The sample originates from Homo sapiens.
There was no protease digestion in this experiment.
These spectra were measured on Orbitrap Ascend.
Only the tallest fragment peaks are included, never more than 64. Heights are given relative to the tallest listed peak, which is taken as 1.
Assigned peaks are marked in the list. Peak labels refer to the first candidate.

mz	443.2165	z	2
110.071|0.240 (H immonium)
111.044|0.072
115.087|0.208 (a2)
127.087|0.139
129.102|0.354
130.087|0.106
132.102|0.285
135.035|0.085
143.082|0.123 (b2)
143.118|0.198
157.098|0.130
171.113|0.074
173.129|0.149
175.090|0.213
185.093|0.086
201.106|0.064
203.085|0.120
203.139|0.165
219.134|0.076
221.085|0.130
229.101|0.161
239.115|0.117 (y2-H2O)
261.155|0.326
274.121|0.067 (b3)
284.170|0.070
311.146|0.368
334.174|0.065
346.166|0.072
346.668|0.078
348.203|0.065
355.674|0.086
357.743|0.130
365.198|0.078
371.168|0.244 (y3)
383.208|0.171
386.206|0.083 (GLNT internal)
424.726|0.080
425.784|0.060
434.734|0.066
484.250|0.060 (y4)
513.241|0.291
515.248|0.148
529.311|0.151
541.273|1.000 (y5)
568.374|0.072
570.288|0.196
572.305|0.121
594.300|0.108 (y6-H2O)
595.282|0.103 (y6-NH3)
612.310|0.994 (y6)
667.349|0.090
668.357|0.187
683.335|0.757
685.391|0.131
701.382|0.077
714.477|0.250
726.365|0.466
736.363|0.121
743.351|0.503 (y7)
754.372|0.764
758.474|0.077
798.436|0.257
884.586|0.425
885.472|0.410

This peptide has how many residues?
It has 9 residues.

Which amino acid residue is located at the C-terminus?
H = histidine.

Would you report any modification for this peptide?
Modifications to report: none.

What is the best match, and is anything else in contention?
AAMAGLNTH
Confidence: 0.99
Lower-ranked matches: none found

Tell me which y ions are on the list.
y3, y4, y5, y6 and y7.